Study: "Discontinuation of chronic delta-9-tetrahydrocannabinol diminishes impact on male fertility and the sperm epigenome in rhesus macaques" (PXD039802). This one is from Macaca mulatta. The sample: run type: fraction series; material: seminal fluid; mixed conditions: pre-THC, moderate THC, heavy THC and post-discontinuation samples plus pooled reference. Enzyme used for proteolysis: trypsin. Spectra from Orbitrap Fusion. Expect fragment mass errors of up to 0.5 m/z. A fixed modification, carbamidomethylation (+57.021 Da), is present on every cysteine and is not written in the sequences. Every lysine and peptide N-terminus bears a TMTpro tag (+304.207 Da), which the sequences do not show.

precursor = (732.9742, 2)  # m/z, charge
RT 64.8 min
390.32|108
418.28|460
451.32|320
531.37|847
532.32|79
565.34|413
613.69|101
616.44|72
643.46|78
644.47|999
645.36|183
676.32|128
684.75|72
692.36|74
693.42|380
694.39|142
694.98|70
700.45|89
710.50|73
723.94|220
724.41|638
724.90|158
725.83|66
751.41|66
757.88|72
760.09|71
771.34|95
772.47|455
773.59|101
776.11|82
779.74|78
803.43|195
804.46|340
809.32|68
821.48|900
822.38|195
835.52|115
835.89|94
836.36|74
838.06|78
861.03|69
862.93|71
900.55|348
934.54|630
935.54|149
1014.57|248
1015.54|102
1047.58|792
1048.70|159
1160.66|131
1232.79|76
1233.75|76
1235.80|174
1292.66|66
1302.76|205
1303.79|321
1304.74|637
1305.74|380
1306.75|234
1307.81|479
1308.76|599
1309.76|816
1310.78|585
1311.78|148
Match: LLIQQNK 98%
Mods: only the fixed ones | Elemental formula: C54[13C]14H119N13[15N]4O17 | Monoisotopic mass: 1463.9321 Da | Intensity explained: 55% | Bond coverage: 6 of 6 | Precursor neutral mass: 1463.934 Da | Order not shown by the fragments: none
Annotated peaks:
644.47  b3
821.48  y4
531.37  b2
1047.58  y6
724.41  parent-18(2+)
934.54  y5
418.28  b1
772.47  b4
565.34  y2
693.42  y3
900.55  b5
451.32  y1
1014.57  b6
822.38  y4+i
803.43  y4-18
645.36  b3+i
1048.70  y6+i
935.54  y5+i
694.39  y3+i
676.32  y3-17
390.32  a1
1015.54  b6+i
773.59  b4+i
532.32  b2+i
616.44  a3